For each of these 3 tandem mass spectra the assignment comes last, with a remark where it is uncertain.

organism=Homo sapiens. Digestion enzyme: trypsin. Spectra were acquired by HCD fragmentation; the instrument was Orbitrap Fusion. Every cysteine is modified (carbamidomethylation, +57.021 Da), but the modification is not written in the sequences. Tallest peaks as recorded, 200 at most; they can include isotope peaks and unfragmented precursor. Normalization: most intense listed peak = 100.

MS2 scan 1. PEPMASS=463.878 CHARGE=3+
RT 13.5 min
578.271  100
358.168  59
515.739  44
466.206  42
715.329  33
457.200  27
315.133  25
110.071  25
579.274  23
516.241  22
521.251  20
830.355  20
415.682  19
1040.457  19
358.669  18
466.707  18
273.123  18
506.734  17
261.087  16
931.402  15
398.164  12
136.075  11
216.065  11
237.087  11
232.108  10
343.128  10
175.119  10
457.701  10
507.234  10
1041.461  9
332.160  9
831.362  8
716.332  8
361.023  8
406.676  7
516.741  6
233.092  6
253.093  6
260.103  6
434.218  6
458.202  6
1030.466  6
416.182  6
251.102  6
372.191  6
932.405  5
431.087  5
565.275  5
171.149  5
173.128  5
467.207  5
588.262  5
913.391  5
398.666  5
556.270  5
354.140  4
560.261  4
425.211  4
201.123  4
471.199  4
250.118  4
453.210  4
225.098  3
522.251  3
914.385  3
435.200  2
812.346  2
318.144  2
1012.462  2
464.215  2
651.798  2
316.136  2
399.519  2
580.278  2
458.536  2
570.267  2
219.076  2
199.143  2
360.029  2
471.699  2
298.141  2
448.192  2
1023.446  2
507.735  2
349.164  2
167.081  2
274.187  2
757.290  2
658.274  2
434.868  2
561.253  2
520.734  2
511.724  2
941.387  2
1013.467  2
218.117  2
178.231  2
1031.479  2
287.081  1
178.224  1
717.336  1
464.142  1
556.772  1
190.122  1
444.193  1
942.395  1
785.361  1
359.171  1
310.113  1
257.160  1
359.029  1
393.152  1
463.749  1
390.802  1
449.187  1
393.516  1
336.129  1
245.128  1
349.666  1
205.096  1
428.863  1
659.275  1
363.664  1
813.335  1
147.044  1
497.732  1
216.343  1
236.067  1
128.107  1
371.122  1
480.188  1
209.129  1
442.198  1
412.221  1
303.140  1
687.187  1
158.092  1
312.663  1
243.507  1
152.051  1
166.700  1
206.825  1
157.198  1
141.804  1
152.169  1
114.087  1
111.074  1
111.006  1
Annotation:
mz,ion
110.071,immonium H
111.074,immonium H 13C
136.075,immonium Y
158.092,y1-NH3
171.149,int(VV-CO)
173.128,int(VT-CO)
175.119,y1
199.143,int(VV)
201.123,int(VT)
225.098,int(DH-CO)
233.092,a2
253.093,int(DH)
257.160,y2-NH3
261.087,b2
274.187,y2
310.113,int(DHG)
332.160,a3
336.129,int(TDH-H2O)
343.128,b3-NH3
349.164,y6-H2O 2+
349.666,y6-H2O 2+ 13C
354.140,int(TDH)
358.168,y6 2+
358.669,y6 2+ 13C
359.171,y6 2+ 13C2
398.164,b7-NH3 2+
398.666,b7-NH3 2+ 13C
415.682,y7 2+
416.182,y7 2+ 13C
434.218,y3
442.198,b4-NH3
453.210,int(VTDH)
457.200,y8-H2O 2+
457.701,y8-H2O 2+ 13C
458.202,y8-H2O 2+ 13C2
466.206,y8 2+
466.707,y8 2+ 13C
467.207,y8 2+ 13C2
506.734,y9-H2O 2+
507.234,y9-H2O 2+ 13C
507.735,y9-H2O 2+ 13C2
515.739,y9 2+
516.241,y9 2+ 13C
516.741,y9 2+ 13C2
521.251,y4
522.251,y4 13C
556.270,y10-H2O 2+
556.772,y10-H2O 2+ 13C
565.275,y10 2+
578.271,y5
579.274,y5 13C
580.278,y5 13C2
658.274,b6-NH3
659.275,b6-NH3 13C
715.329,y6
716.332,y6 13C
717.336,y6 13C2
813.335,y7-NH3
830.355,y7
831.362,y7 13C
913.391,y8-H2O
931.402,y8
932.405,y8 13C
1012.462,y9-H2O
1013.467,y9-H2O 13C
1030.466,y9
Putative peptide: N[Ammonia-loss]YVVTDHGSCVR
Estimated confidence: medium, 75%
Alternative assignments: nothing close

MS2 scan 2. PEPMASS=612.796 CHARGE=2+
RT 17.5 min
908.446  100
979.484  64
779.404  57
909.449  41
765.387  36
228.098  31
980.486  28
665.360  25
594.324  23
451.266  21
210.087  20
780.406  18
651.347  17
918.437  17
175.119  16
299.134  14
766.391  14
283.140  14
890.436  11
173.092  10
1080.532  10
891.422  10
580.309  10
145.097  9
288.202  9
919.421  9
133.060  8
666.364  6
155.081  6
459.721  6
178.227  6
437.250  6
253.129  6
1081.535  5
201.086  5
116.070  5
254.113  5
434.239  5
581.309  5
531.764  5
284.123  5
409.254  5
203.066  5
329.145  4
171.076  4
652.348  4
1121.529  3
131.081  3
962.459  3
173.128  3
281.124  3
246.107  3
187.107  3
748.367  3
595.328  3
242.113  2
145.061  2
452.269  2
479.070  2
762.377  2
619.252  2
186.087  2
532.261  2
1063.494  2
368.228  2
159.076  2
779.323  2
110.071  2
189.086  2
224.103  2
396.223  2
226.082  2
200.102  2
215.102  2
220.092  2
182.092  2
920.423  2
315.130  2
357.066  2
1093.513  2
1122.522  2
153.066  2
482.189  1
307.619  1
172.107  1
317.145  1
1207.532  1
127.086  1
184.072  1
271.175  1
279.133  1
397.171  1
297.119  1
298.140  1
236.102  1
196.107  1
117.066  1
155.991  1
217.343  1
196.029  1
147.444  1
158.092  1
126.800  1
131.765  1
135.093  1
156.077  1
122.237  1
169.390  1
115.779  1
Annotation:
mz,ion
117.066,a2
145.061,b2
145.097,int(TA-CO)
155.081,int(TA-H2O)
158.092,y1-NH3
171.076,int(ST-H2O)
173.092,int(TA)
175.119,y1
186.087,int(NA)
187.107,int(AE[Methyl]-CO)
189.086,int(ST)
201.086,int(AE)
215.102,int(AE[Methyl])
228.098,b3-H2O
246.107,b3
271.175,y2-NH3
288.202,y2
297.119,int(AEN-H2O)
299.134,b4-H2O
315.130,int(AEN)
317.145,b4
329.145,int(NAE[Methyl])
434.239,y3-NH3
451.266,y3
452.269,y3 13C
531.764,y9-H2O 2+
532.261,y9-H2O 2+ 13C
594.324,y4
595.328,y4 13C
665.360,y5
666.364,y5 13C
762.377,y6-NH3
779.404,y6
780.406,y6 13C
890.436,y7-H2O
891.422,y7-NH3
908.446,y7
909.449,y7 13C
962.459,y8-NH3
979.484,y8
980.486,y8 13C
1063.494,y9-NH3
1080.532,y9
1081.535,y9 13C
Putative peptide: GSTAENAE[Methyl]YLR
Estimated confidence: medium, 70%
Alternative assignments: GSTAE[Methyl]NAEYLR (very low, 20%)
The peaks do not settle the modification site.
Species: Homo sapiens

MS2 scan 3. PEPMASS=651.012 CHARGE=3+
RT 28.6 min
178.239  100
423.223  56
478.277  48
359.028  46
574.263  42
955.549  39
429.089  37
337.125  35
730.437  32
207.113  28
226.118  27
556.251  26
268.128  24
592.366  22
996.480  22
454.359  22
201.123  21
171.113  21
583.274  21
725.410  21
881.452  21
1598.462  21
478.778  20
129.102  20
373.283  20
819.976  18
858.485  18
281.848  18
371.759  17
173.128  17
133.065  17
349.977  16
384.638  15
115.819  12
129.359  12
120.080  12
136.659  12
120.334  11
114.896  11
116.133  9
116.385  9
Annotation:
mz,ion
120.080,immonium F
129.102,y1-H2O
207.113,a2
373.283,y3
423.223,int(PPLD)
478.277,y8 2+
478.778,y8 2+ 13C
556.251,b5-H2O
574.263,b5
583.274,int(PQELD)
730.437,y6
881.452,b8
955.549,y8
996.480,b9
Putative peptide: SFTHTPPLDPQELDILK
Estimated confidence: fairly high, 90%
Alternative assignments: nothing close
Theoretical neutral mass: 1950.0098 Da
Species: Homo sapiens